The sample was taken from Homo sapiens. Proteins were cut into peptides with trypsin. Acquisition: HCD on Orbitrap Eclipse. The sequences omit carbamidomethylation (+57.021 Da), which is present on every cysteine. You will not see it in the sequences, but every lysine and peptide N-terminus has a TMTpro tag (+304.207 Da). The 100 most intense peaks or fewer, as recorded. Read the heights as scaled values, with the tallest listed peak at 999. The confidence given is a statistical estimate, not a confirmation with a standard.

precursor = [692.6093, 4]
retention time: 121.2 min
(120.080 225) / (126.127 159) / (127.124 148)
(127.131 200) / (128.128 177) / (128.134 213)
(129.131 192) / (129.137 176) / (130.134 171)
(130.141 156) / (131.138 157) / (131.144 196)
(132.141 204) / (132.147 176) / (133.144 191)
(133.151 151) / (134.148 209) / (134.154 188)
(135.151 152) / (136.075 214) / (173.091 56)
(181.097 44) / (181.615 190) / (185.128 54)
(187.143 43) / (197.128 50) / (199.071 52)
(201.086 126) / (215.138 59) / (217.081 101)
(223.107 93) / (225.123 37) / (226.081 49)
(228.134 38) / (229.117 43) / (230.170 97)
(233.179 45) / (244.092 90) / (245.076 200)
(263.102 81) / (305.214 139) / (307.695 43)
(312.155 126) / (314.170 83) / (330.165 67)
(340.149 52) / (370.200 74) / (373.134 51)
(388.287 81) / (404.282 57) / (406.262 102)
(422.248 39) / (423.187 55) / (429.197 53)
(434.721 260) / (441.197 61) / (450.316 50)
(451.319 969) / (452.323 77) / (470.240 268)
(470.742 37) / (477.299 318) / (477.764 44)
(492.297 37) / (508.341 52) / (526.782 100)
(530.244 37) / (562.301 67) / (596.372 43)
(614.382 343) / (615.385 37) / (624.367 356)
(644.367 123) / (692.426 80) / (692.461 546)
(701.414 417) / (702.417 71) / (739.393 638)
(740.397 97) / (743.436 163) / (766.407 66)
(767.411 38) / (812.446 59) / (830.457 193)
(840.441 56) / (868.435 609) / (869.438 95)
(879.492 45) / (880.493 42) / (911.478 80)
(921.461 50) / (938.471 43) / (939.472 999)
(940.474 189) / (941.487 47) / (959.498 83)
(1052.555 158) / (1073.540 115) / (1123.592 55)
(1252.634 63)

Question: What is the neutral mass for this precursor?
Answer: Computed: 2766.408 Da. Method: (m/z − 1.00728) × 4.

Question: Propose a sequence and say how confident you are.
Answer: TAFDEAIAELDTLNEESYK (confidence 99%)

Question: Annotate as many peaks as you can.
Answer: immonium F 120.080, reporter ion 126.127, reporter ion 127.124, reporter ion 127.131, reporter ion 128.128, reporter ion 128.134, reporter ion 129.131, reporter ion 129.137, reporter ion 130.134, reporter ion 130.141, reporter ion 131.138, reporter ion 131.144, reporter ion 132.141, reporter ion 132.147, reporter ion 133.144, reporter ion 133.151, reporter ion 134.148, reporter ion 134.154, reporter ion 135.151, immonium Y 136.075, internal-EA-CO 173.091, internal-AI 185.128, internal-TL-CO 187.143, internal-TL-H2O 197.128, internal-DT-H2O 199.071, internal-EA 201.086, internal-TL 215.138, internal-DT 217.081, internal-NE-H2O 226.081, internal-LN 228.134, internal-LD 229.117, internal-NE 244.092, internal-DE 245.076, internal-FD 263.102, intact tag 305.214, y2++ 307.695, internal-LDT-H2O 312.155, internal-EAI 314.170, internal-LDT 330.165, internal-NEE 373.134, b1 406.262, internal-DEAI 429.197, y1 451.319, y1 13C 452.323, b2 477.299, a3 596.372, y2 614.382, y2 13C 615.385, b3 624.367, y3 701.414, y3 13C 702.417, b4 739.393, b4 13C 740.397, y4-H2O 812.446, y4 830.457, a5 840.441, b5 868.435, b5 13C 869.438, a6 911.478, b6-H2O 921.461, b6 939.472, b6 13C 940.474, y5 959.498, b7 1052.555, y6 1073.540, b8 1123.592, b9 1252.634

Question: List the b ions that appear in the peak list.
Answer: b1, b2, b3, b4, b5, b6, b7, b8 and b9.

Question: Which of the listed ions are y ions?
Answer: y1, y2, y3, y4, y5 and y6.

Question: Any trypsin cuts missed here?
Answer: Count: 0.

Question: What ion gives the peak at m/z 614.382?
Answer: The peak at m/z 614.382 is the ion y2, which here means the last 2 residues (YK), charge 1+.